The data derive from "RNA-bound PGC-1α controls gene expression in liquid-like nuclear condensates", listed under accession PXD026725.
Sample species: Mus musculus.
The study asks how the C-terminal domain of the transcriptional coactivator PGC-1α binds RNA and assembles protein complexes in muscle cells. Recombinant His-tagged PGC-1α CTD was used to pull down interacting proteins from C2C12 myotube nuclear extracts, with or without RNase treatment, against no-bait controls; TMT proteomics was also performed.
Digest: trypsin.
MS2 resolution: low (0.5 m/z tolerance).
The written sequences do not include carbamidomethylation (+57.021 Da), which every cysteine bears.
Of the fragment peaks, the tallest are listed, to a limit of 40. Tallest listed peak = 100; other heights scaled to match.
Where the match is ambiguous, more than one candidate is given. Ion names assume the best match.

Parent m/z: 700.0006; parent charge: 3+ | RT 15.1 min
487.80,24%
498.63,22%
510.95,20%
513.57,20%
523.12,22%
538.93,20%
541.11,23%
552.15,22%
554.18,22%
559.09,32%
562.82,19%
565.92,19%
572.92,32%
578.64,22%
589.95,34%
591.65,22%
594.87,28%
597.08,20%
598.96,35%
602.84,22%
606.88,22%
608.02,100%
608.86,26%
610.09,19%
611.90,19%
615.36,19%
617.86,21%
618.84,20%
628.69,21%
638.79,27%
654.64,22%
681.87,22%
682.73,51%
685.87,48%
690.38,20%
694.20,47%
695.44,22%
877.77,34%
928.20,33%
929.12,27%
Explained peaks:
y6 690.38
y10++ 510.95
y12++ +TG 589.95
y18++ 877.77
y19++ +T 928.20
b14++ 654.64
p-H2O+++ 694.20
Top candidate: SRTGSESSQTGASATSGRNTR - 0.90
PTMs: none
Formula: C78H136N32O36
Calculated mass: 2096.9795 Da
Explained intensity: 19%
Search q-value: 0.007
Protein: Eukaryotic translation initiation factor 4B (Eif4b, Q8BGD9)
Protein positions: 418-438
Protein's organism: Mus musculus
Observed mass: 2096.980 Da
Order not fixed by the main ion series: S1-R2, G4-Q9, T10-G11, A12-A14, S16-R21